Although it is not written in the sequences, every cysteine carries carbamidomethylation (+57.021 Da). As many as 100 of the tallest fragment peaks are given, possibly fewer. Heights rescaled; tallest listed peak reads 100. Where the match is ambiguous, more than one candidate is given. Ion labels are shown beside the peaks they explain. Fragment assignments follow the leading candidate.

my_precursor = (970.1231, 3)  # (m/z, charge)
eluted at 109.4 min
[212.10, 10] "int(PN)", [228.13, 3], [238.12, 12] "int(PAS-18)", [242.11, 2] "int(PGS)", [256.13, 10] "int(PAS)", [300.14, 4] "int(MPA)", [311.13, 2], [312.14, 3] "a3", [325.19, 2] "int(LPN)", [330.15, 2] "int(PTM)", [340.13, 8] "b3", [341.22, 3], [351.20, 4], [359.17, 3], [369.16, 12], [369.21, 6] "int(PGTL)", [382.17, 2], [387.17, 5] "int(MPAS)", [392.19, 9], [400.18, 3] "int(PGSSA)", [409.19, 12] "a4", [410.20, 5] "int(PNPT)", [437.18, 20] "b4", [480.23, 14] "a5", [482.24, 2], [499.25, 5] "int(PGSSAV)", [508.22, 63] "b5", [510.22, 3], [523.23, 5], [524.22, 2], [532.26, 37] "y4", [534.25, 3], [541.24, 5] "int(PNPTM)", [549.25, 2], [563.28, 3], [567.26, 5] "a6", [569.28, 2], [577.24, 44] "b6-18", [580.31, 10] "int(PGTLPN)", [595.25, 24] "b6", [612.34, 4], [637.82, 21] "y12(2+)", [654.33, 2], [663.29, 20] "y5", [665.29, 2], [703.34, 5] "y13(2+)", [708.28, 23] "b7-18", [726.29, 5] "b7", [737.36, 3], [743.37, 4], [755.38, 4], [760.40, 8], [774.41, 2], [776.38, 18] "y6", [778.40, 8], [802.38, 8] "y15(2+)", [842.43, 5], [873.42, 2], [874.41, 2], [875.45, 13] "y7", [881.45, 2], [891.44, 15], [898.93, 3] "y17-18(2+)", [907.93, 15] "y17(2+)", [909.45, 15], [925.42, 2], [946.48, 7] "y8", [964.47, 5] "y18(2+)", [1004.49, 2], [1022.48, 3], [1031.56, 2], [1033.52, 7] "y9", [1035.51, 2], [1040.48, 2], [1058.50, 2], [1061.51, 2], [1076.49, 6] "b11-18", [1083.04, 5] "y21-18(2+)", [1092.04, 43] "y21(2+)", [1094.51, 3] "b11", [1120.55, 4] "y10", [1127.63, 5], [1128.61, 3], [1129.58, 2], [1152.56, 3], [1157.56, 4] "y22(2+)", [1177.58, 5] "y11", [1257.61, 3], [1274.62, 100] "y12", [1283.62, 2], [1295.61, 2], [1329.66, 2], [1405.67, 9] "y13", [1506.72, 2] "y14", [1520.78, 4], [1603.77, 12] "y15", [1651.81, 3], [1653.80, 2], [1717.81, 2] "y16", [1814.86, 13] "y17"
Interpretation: [Gln->pyro-Glu]-QPMPASMPGTLPNPTMPGSSAVLMPMER
Confidence in the match: confident
Modified residues: cyclisation to pyroglutamate on the N-terminus | Chemical formula: C124H202N32O38S5 | Calculated mass: 2907.3461 Da | Precursor error: +0.5 ppm | From protein: Cyclic AMP-responsive element-binding protein 5 (CREB5, Q02930) | Position in protein: 173-200 | Order not fixed by the main ion series: Q1-M3, P8-T10, P25-R28

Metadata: The sample under study is from Homo sapiens. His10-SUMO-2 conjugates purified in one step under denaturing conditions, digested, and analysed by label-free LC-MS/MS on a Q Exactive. Conditions of this sample: strain: U2OS; extract: His10-SUMO-2 conjugate purification (denaturing). Enzyme used for proteolysis: trypsin. Fragmentation was done with HCD.